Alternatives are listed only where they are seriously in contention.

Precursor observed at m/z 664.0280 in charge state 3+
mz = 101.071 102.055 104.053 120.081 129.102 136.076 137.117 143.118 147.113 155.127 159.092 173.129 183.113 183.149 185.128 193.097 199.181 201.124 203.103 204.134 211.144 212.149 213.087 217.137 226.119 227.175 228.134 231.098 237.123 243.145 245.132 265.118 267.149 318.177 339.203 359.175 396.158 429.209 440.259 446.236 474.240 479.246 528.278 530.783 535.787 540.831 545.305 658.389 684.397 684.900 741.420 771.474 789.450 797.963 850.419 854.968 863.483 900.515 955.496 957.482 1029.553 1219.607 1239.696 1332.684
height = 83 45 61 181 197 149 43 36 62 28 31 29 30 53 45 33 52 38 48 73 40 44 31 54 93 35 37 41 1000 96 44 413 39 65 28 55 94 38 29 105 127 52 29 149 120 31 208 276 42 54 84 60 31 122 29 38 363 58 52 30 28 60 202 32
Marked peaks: y1 +K at 147.113; y2 +G at 204.134; y3 +N at 318.177; y4 +Q at 446.236; y5 +V at 545.305; y6 +I at 658.389; y7 +I at 771.474; y8 +E at 900.515; y9 +E at 1029.553; y11 +PI at 1239.696; y12++ +K at 684.397; y13++ +N at 741.420; y14++ +L at 797.963; y15++ +M at 863.483; b2 +TY at 265.118; b3 +M at 396.158; b10 at 1219.607; b11 +I at 1332.684; y1-H2O at 129.102; y4-NH3 at 429.209; y5-NH3 at 528.278; y14-NH3++ at 789.450; y15-NH3++ at 854.968; a2 at 237.123; internal-PI-CO at 183.149; internal-II-CO at 199.181; internal-PI at 211.144; internal-ML-CO at 217.137; internal-II at 227.175; internal-LN at 228.134; internal-NK at 243.145; internal-ML at 245.132; internal-MLN at 359.175; imm Q at 101.071; imm E at 102.055; imm M at 104.053; imm Y at 136.076; y12++ 13C at 684.900
Proposed peptide: TYMLNKPIEEIIVQNGK 99%
Modifications: none | Monoisotopic mass: 1989.0605 Da | Mass error: +0.8 ppm | Matched intensity: 76% | Bond coverage: 14 of 16 | From protein: Rab GDP dissociation inhibitor beta (GDI2, P50395) | Residues: 248-264 | Taxon: Homo sapiens | Residues the ladder does not order: T1-Y2, P7-I8

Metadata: Sample source (organism): Homo sapiens. Experimental condition: material: cells; strain: 143B.TK- and its rho0 derivative (mixed); method: SILAC labelling, Q Exactive; silac mix: rho0 cells versus parental 143B.TK- cells. The fragmentation method was HCD.